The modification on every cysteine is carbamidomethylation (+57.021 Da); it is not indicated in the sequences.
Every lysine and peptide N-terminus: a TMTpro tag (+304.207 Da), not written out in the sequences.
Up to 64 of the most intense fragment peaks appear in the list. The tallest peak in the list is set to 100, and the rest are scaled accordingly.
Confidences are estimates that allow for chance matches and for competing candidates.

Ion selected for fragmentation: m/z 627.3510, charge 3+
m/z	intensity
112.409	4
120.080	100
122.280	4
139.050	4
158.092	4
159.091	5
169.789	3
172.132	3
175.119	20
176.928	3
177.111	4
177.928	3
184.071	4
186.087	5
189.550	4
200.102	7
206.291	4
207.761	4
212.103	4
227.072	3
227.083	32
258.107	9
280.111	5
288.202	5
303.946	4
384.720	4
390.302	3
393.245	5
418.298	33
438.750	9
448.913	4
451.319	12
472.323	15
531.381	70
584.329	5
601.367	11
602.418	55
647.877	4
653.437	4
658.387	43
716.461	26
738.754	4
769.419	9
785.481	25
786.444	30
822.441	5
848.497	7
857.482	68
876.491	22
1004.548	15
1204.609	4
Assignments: 175.12 -> y1 +R | 288.20 -> y2 +L | 472.32 -> y4 +AL | 601.37 -> y5 +E | 658.39 -> y6 +G | 786.44 -> y7 +Q | 857.48 -> y8 +A | 1004.55 -> y9 +F | 418.30 -> b1 +L | 531.38 -> b2 +L | 602.42 -> b3 +A | 716.46 -> b4 +N | 876.49 -> b5 +C | 158.09 -> y1-NH3 | 769.42 -> y7-NH3 | 384.72 -> y7-H2O^2+ | 390.30 -> a1 | 848.50 -> a5 | 186.09 -> internal-AN | 200.10 -> internal-AQ | 258.11 -> internal-GEA | 120.08 -> immonium F
Likeliest peptide: LLANCFAQGEALLR 0.99
PTMs: only the fixed ones
Molecular formula: C77[13C]7H139N21[15N]2O23S
Monoisotopic mass: 1879.0310 Da
Mass error: +0.1 ppm
Explained intensity: 76%
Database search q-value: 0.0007
Order not shown by the fragments: A11-L12

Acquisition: Proteolytic enzyme: trypsin. Run on Orbitrap Exploris 480. Processing: isotope clusters collapsed and converted to charge 1; other peaks left as measured.